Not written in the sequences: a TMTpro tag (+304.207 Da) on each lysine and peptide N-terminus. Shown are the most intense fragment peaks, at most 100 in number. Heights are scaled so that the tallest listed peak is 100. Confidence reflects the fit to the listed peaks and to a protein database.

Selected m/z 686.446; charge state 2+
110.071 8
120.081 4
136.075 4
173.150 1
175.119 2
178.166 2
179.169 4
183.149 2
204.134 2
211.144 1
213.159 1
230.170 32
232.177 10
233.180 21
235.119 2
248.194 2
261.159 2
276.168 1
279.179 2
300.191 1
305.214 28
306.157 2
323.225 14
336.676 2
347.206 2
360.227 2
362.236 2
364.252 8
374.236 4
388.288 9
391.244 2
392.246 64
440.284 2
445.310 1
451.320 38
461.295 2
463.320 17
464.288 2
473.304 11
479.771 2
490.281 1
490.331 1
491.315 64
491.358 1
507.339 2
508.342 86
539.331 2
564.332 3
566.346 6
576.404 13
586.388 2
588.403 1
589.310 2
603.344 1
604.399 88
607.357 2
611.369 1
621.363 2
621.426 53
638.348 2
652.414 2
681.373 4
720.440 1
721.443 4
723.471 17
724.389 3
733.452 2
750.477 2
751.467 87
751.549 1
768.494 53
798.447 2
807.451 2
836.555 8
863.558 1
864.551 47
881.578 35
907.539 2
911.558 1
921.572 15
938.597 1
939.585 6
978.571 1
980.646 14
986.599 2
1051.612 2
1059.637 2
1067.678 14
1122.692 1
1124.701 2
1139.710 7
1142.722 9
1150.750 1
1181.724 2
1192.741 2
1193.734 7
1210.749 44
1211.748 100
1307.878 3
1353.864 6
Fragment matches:
451.320: y1 +K
508.342: y2 +G
621.426: y3 +L
768.494: y4 +F
881.578: y5 +L
980.646: y6 +V
392.246: b1 +S
491.315: b2 +V
604.399: b3 +L
751.467: b4 +F
864.551: b5 +L
921.572: b6 +G
490.331: y2-H2O
473.304: b2-H2O
586.388: b3-H2O
733.452: b4-H2O
364.252: a1
463.320: a2
576.404: a3
723.471: a4
836.555: a5
213.159: int. VL
261.159: int. LF
360.227: int. VLF
120.081: Imm-F
305.214: tag ion
Interpretation: SVLFLGK
Probability correct: 99%
Theoretical neutral mass: 1370.8783 Da | Matched intensity: 65%

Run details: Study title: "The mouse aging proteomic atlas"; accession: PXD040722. The sample material stems from Mus musculus. Sample conditions: strain: C57BL/6J; genotype: wild type; mixed in run: ages 6, 15, 24 and 30 months. Digested with trypsin. The measurements were made on Orbitrap Fusion Lumos.